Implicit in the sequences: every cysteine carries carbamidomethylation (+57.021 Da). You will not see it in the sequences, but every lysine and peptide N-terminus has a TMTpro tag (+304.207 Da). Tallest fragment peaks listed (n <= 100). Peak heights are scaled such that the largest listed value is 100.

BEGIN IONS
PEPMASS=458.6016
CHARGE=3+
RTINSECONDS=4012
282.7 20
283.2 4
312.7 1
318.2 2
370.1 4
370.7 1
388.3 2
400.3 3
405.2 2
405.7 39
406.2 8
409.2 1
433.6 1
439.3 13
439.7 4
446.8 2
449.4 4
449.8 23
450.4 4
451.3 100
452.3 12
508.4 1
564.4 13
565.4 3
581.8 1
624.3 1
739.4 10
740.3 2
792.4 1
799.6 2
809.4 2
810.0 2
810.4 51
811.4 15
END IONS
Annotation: [(282.7, "y2^2+"), (370.1, "b4^2+"), (405.7, "b5^2+"), (451.3, "y1"), (452.3, "y1 iso1"), (564.4, "y2"), (565.4, "y2 iso1"), (739.4, "b4"), (740.3, "b4 iso1"), (810.4, "b5"), (811.4, "b5 iso1")]
Putative IDs:
* GFDDALK	99%
Precursor error: -1.3 ppm | Explained intensity: 76% | Cleavages seen: 3 of 6 | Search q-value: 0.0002 | Precursor neutral mass: 1372.783 Da | Residues whose order the peaks leave open: G1-D4

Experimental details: Organism: Streptomyces formicae. Digestion: trypsin. Instrument: Orbitrap Eclipse; fragmentation: CID. The fragment scans are low resolution (about ±0.5 m/z).